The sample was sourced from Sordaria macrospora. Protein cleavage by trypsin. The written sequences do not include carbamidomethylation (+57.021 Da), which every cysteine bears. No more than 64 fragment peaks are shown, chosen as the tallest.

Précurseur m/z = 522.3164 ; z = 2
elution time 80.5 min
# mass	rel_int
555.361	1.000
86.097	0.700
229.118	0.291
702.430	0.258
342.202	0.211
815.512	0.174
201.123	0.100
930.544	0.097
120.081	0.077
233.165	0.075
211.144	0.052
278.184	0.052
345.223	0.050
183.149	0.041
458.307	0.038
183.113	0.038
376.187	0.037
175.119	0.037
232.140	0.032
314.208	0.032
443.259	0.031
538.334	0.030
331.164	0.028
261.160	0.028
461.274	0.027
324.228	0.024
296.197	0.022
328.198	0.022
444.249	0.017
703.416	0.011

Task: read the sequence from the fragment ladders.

Since the precursor at m/z 522.3164 has charge 2+, its neutral mass is 1042.618 Da.

For the y series, read from the C-terminus and start from water plus a proton (19.018):
y1 175.119: +156.101 = R
y2 232.140: +57.021 = G
y3 345.223: +113.083 = L/I
y4 458.307: +113.084 = L/I
y5 555.361: +97.054 = P
y6 702.430: +147.069 = F
y7 815.512: +113.082 = L/I
y8 930.544: +115.032 = D
From the final y ion to the full peptide (MH+): 113.08 = L/I

From a start of one proton (1.007), the b ions read from the N-terminal end:
b2 229.118: +228.111 = a gap (could be D + L/I, or E + V, or M + P, in either order)
b3 342.202: +113.084 = L/I

The assignment is IDLFPIIGR, and calculation gives its mass as 1042.618 Da. The masses do not tell L from I, so that choice is not read from the ladders.

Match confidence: 99%
Peak annotations: 175.119: y1, 232.140: y2, 345.223: y3, 458.307: y4, 555.361: y5, 278.184: y5++, 702.430: y6, 815.512: y7, 930.544: y8, 229.118: b2, 342.202: b3, 328.198: y3-NH3, 538.334: y5-NH3, 201.123: a2, 314.208: a3, 183.149: int(PI-CO), 211.144: int(PI), 233.165: int(LF-CO), 261.160: int(LF), 324.228: int(PII), 376.187: int(DLF), 86.097: imm L/I, 120.081: imm F